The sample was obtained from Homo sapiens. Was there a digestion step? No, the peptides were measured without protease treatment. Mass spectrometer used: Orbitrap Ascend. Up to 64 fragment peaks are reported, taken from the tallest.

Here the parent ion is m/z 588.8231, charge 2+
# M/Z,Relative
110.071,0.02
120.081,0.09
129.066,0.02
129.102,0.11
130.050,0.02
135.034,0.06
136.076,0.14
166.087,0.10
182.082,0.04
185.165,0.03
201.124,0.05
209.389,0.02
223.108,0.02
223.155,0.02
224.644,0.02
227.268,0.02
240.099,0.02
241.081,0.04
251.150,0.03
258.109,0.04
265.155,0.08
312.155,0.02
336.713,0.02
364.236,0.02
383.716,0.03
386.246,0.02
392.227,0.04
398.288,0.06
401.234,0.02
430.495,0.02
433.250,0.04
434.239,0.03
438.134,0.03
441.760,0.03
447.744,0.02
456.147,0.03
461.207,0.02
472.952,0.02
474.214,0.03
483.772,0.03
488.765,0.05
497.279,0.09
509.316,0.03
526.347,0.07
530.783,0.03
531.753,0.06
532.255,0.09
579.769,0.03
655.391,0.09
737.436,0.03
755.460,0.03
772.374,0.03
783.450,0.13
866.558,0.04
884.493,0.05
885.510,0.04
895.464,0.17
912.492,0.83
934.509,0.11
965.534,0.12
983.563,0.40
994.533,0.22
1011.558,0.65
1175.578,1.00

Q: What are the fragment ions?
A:
mz,ion
166.087,y1 +F
265.155,y2 +V
398.288,b3 +RKL
526.347,b4 +Q
655.391,b5 +E
783.450,b6 +Q
392.227,b6(2+)
912.492,b7 +E
1011.558,b8 +V
509.316,b4-NH3
383.716,b6-NH3(2+)
895.464,b7-NH3
447.744,b7-H2O(2+)
994.533,b8-NH3
497.279,b8-H2O(2+)
755.460,a6
884.493,a7
983.563,a8
240.099,QE-H2O internal
258.109,QE internal
120.081,immonium F

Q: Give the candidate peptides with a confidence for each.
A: RKLQEQEVF
Assignment confidence: very strong, 99%

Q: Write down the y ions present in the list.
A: y1 and y2.